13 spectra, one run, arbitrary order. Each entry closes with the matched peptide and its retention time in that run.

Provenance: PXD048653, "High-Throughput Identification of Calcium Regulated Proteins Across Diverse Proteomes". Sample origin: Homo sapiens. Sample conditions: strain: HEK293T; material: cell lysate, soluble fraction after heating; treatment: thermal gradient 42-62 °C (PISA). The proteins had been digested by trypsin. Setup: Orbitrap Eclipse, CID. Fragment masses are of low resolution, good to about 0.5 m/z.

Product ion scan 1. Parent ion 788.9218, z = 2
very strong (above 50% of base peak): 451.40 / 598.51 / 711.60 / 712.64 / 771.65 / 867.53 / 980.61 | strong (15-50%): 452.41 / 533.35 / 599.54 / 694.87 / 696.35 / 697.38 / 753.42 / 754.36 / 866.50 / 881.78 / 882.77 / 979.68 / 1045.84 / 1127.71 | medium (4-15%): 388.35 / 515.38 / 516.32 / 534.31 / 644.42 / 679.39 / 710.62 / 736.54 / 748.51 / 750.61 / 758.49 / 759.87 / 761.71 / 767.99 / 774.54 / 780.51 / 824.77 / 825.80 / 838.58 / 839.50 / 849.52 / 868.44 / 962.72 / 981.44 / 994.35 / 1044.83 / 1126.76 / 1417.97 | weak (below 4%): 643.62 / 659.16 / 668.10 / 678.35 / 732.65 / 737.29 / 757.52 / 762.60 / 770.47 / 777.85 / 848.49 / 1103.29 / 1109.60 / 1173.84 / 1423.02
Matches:
1. (+42.01)-M(+15.99)TNQYGILFK(+304.21): almost certain, 99%
Peak identities: b3-NH3 388.35; y1 451.40; y1 iso1 452.41; b4-H2O 515.38; b4-NH3 516.32; b4 533.35; y2 598.51; y2 iso1 599.54; b5-H2O 678.35; b5-NH3 679.39; y9++ 694.87; b5 696.35; y3 711.60; b6 753.42; y4 824.77; a7 838.58; b7-H2O 848.49; b7-NH3 849.52; b7 866.50; y5 881.78; b8 979.68; y6 1044.83; b9-NH3 1109.60; b9 1126.76
RT (min): 106.9

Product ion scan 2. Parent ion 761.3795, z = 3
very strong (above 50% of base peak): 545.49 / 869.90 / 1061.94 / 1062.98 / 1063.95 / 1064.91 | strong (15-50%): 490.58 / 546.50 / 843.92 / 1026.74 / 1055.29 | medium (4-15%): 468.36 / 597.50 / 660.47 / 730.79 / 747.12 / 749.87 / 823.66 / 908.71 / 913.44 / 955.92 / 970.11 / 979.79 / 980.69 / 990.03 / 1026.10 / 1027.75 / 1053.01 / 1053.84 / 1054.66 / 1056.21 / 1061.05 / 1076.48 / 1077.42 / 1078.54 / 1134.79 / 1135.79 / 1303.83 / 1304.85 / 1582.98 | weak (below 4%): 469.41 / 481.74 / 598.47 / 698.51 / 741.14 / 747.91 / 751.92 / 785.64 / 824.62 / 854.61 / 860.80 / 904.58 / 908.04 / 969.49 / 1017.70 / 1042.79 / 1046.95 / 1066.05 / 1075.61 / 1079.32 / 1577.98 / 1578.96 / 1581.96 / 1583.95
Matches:
1. (+304.21)-YETSSTSAGDRYDSLLGR: almost certain, 99%
Peak identities: b1 468.36; y8++ 490.58; y5 545.49; y5 iso1 546.50; b2 597.50; b2 iso1 598.47; y6 660.47; b3 698.51; b4 785.64; y7 823.66; y7 iso1 824.62; b5-H2O 854.61; y17++ 908.04; y8 979.79; b16++ 1026.10; b10 1303.83; b10 iso1 1304.85
RT (min): 51.6

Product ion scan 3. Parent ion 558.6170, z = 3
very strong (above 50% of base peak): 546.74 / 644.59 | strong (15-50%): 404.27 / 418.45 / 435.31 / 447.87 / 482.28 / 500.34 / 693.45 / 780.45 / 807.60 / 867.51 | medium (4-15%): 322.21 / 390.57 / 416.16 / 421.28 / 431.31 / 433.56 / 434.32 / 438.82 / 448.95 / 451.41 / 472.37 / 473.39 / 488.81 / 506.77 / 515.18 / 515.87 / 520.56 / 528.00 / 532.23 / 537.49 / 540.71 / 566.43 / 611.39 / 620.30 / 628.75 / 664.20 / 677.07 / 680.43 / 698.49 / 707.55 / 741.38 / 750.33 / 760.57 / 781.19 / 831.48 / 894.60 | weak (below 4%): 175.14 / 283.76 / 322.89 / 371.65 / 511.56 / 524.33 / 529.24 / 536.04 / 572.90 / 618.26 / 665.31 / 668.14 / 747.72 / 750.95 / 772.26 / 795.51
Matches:
1. (+304.21)-LPEYSSEEIM(+15.99)R: almost certain, 99%
Peak identities: y1 175.14; y2 322.21; b1 418.45; y7++ 434.32; y3 435.31; b5-H2O++ 438.82; b5++ 447.87; y8++ 515.87; b7-H2O++ 546.74; b8-H2O++ 611.39; y10++ 628.75; b3 644.59; b9++ 677.07; y5 693.45; y6 780.45; b4 807.60; y7 867.51; b5 894.60
RT (min): 50.4

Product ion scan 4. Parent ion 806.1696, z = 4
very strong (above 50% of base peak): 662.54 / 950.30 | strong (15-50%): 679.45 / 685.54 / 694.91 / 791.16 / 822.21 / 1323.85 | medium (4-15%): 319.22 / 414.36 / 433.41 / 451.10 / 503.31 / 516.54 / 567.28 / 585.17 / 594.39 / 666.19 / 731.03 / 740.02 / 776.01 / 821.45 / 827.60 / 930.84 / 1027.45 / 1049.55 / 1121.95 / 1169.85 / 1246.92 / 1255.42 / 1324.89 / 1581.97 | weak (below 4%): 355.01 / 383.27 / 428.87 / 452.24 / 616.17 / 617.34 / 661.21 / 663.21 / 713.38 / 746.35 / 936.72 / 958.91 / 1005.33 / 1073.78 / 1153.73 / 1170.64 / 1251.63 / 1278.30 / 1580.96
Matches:
1. (+304.21)-K(+304.21)FFVTSC(+57.02)YPC(+57.02)PGPNMNPIALGSR: almost certain, 99%
Peak identities: y3 319.22; y4-H2O or y8++ 414.36; y5 503.31; b3++ 516.54; y13++ 662.54; y7 713.38; b7++ 740.02; y15++ 791.16; y8 827.60; b10++ 950.30; b12++ 1027.45; y21++ or y11 1169.85; b16++ 1255.42; y13 1323.85; y13 iso1 1324.89; y15 1580.96
RT (min): 135.9

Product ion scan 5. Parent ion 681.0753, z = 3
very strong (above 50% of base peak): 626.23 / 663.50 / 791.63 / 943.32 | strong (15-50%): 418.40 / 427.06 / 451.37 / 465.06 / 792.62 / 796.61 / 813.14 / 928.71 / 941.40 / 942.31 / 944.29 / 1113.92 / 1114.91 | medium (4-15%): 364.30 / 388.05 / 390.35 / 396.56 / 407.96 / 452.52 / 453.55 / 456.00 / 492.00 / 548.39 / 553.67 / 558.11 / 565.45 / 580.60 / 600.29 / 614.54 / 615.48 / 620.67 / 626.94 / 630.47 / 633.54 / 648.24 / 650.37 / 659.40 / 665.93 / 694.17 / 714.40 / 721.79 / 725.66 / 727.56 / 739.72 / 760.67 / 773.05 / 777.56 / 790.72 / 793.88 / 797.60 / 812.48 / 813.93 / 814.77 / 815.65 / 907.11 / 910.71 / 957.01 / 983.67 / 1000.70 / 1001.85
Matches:
1. (+304.21)-IPVLSWIHPENK(+304.21): almost certain, 99%
Peak identities: b1 418.40; y1 451.37; y1 iso1 452.52; y5++ 465.06; b6-H2O++ 492.00; y2 565.45; b8++ 626.23; b4 727.56; y4 791.63; y4 iso1 792.62; y11++ 812.48; b5 814.77; y5-H2O 910.71; y5 928.71; b6 1000.70; b6 iso1 1001.85; b7 1113.92
RT (min): 150.2

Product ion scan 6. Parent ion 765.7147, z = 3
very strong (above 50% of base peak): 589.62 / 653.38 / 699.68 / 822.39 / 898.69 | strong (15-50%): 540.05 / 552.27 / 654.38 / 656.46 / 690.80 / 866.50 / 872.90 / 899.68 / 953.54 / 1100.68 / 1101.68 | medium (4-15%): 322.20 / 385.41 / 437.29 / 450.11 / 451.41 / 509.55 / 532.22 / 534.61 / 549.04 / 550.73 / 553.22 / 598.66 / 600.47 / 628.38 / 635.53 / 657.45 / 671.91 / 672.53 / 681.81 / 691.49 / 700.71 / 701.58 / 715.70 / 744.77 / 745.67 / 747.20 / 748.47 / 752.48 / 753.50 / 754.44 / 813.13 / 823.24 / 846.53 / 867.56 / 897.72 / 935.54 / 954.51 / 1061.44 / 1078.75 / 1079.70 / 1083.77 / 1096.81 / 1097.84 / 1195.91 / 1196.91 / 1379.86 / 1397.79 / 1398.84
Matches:
1. (+304.21)-GFFIEPTVFSNVTDDM(+15.99)R: almost certain, 99%
Peak identities: y2 322.20; y3 437.29; b2 509.55; b7++ 549.04; y4 552.27; y4 iso1 553.22; b8-H2O++ 589.62; b8++ 598.66; y10++ 600.47; y5 653.38; y5 iso1 654.38; b3 656.46; b3 iso1 657.45; b9++ 671.91; y12++ 699.68; b10++ 715.70; y6 752.48; b12-H2O++ 813.13; b12++ 822.39; y7 866.50; y7 iso1 867.56; b13++ 872.90; b5 898.69; b5 iso1 899.68; y8-H2O 935.54; y8 953.54; y8 iso1 954.51; b7-H2O 1078.75; b7 1096.81; y9 1100.68; y9 iso1 1101.68; b8 1195.91; b8 iso1 1196.91; y12 1397.79; y12 iso1 1398.84
RT (min): 156.5

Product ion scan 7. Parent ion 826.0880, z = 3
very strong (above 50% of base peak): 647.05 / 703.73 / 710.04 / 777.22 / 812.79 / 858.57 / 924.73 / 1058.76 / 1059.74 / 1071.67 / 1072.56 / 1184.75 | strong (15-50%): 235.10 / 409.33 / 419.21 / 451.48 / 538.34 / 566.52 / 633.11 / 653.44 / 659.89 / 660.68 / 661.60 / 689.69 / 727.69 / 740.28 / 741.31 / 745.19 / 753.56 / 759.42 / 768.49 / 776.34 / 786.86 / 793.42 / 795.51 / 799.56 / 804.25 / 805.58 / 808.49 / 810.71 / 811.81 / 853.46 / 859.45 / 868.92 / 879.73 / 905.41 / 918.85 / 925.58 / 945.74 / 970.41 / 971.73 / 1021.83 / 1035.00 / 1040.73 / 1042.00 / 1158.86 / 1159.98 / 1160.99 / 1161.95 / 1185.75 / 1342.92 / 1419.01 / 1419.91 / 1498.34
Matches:
1. (+304.21)-NFYELSPHIFALSDEAYR: almost certain, 99%
Peak identities: y3 409.33; b1 419.21; y4 538.34; b2 566.52; b8++ 647.05; y5 653.44; y11++ 661.60; b9++ 703.73; y12++ 710.04; y6 740.28; y6 iso1 741.31; y13++ 753.56; b10++ 777.22; b11++ 812.79; y7 853.46; b4 858.57; b4 iso1 859.45; b12++ 868.92; y8 924.73; y8 iso1 925.58; b14++ 970.41; b5 971.73; b15++ 1035.00; b6-H2O 1040.73; b6 1058.76; b6 iso1 1059.74; y9 1071.67; y9 iso1 1072.56; y10 1184.75; y10 iso1 1185.75; y12 1419.01; y12 iso1 1419.91
RT (min): 146.9

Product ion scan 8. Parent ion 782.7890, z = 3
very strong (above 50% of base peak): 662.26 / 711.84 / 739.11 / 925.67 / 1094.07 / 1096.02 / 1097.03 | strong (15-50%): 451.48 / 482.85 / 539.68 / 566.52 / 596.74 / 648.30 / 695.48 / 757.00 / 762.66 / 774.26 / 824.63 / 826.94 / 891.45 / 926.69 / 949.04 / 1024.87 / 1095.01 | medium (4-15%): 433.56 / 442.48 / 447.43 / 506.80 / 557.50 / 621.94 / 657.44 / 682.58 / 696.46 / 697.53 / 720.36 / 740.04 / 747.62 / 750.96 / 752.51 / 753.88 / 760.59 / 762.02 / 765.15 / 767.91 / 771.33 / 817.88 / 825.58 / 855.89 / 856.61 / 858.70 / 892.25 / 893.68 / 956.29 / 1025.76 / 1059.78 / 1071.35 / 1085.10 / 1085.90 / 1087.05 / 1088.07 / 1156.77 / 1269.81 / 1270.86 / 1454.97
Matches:
1. (+304.21)-K(+304.21)GVAINMVTEEDK(+304.21): almost certain, 99%
Peak identities: y1-H2O 433.56; b3++ 447.43; y1 451.48; b5++ 539.68; y2 566.52; b6++ 596.74; b7++ 662.26; y3 695.48; y3 iso1 696.46; b8++ 711.84; b9++ 762.02; b10-H2O++ 817.88; y4 824.63; y4 iso1 825.58; b10++ 826.94; b11++ 891.45; b3 893.68; y5 925.67; y5 iso1 926.69; b5-H2O 1059.78; y8 1269.81
RT (min): 70.6

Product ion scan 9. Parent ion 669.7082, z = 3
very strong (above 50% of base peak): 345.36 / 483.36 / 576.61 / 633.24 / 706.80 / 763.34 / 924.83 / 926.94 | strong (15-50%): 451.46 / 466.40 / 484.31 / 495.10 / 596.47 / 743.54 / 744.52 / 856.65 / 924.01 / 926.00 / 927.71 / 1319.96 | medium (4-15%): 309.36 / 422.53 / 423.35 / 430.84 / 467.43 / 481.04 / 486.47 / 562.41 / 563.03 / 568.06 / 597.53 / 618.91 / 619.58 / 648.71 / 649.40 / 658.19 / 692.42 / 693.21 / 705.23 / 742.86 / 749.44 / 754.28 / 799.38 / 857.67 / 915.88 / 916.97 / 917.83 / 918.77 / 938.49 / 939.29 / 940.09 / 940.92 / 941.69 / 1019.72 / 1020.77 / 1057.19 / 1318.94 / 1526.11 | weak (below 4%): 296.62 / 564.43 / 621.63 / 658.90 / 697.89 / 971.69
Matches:
1. (+304.21)-RLDGNQYLFLPPNR: almost certain, 99%
Peak identities: b3++ 345.36; b5++ 430.84; y4-NH3 466.40; y4-NH3 iso1 467.43; y4 483.36; y4 iso1 484.31; b6++ 495.10; b7++ 576.61; y5 596.47; y5 iso1 597.53; b8++ 633.24; b9++ 706.80; y6 743.54; b10++ 763.34; y7 856.65; y7 iso1 857.67; b6-NH3 971.69; y8 1019.72; y11 1318.94
RT (min): 79.5

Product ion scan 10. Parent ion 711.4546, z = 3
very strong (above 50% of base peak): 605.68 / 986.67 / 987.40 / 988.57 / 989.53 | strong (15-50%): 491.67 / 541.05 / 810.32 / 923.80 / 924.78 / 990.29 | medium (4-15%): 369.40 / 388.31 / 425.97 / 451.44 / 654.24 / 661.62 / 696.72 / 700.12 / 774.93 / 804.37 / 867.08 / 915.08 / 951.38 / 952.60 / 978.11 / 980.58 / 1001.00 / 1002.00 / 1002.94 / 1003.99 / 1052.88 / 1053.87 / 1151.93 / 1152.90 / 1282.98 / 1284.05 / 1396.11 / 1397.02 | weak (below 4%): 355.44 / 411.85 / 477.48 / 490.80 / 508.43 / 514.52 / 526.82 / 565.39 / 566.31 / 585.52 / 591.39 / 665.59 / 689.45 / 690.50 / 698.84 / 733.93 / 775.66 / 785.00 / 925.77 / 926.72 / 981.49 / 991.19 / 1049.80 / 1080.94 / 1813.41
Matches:
1. (+304.21)-K(+304.21)LMVEPLQAILIR: almost certain, 99%
Peak identities: b1++ 369.40; b2++ 425.97; b3++ 491.67; y4 514.52; b4++ 541.05; y5 585.52; b5++ 605.68; b6++ 654.24; y12++ 698.84; b8++ 774.93; b9++ 810.32; y8 923.80; y9 1052.88; b4 1080.94; y10 1151.93; y10 iso1 1152.90; y11 1282.98; y12 1396.11
RT (min): 160.9

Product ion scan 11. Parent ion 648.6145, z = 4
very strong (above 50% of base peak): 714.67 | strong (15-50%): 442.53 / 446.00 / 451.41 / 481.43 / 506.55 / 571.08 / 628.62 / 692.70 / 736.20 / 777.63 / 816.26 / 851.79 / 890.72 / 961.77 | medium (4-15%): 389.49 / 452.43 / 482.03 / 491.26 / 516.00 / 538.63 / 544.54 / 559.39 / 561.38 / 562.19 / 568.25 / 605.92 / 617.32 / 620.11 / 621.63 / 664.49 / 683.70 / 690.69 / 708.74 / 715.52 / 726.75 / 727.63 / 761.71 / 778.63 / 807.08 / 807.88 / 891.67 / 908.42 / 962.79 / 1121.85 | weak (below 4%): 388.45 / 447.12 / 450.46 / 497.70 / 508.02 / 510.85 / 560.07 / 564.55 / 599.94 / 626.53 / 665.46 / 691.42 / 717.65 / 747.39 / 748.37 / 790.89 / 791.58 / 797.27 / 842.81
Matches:
1. (+304.21)-DMLLLAC(+57.02)SQDEQK(+304.21)K(+304.21): almost certain, 99%
Peak identities: b4++ 389.49; y2++ 442.53; b5++ 446.00; y1 451.41; y1 iso1 452.43; b6++ 481.43; y7+++ 491.26; y3++ 506.55; y8+++ 544.54; y9+++ 568.25; y4++ 571.08; y10+++ 605.92; y5++ 628.62; b3 664.49; b3 iso1 665.46; y6++ 692.70; y7++ 736.20; b4 777.63; b4 iso1 778.63; y8++ 816.26; y9++ 851.79; b5 890.72; b5 iso1 891.67; b6 961.77; b6 iso1 962.79; b7 1121.85
RT (min): 89.0

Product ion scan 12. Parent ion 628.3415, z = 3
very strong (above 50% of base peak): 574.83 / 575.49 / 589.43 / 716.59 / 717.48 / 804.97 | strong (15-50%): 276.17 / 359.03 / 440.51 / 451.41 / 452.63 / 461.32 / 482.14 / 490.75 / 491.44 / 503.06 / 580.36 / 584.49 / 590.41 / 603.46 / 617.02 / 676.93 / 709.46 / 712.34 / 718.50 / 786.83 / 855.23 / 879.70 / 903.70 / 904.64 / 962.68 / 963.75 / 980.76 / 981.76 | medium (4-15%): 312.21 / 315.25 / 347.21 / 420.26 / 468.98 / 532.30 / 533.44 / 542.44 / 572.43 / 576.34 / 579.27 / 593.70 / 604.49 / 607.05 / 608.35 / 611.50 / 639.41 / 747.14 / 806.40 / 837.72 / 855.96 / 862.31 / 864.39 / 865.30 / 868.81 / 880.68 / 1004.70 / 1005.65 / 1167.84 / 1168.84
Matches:
1. (+304.21)-GQIIYTWQGANATR: almost certain, 99%
Peak identities: y2 276.17; y3 347.21; b4++ or y7++ 359.03; y4 461.32; y9++ 503.06; y5 532.30; y6-NH3 572.43; a3 575.49; y6 589.43; y6 iso1 590.41; b3 603.46; b3 iso1 604.49; b10++ 712.34; b4 716.59; y7 717.48; y7 iso1 718.50; b13++ 855.23; b5 879.70; b5 iso1 880.68; y8 903.70; b6-H2O 962.68; b6-H2O iso1 963.75; b6 980.76; b6 iso1 981.76; y9 1004.70; y9 iso1 1005.65
RT (min): 69.3

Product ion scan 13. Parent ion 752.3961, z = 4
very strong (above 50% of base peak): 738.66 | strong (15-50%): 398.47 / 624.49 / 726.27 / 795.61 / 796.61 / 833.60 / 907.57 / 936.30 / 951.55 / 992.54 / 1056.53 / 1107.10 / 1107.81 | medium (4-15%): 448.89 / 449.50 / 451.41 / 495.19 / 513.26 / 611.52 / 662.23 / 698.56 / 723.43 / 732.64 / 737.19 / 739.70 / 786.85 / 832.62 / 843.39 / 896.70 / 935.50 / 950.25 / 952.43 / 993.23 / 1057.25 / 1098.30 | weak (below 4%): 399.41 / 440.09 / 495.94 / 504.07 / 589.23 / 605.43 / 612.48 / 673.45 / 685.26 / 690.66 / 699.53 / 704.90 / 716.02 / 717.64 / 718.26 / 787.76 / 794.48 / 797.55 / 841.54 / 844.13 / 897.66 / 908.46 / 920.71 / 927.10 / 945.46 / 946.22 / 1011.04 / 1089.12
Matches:
1. (+304.21)-SNELGDVGVHC(+57.02)VLQGLQTPSC(+57.02)K(+304.21): almost certain, 99%
Peak identities: y4++ 398.47; y5++ 448.89; y1 451.41; y2 611.52; y2 iso1 612.48; y9++ 662.23; y3 698.56; y3 iso1 699.53; b11++ 737.19; y4 795.61; y4 iso1 796.61; y5 896.70; y5 iso1 897.66; b6 920.71; b17++ 1056.53
RT (min): 113.1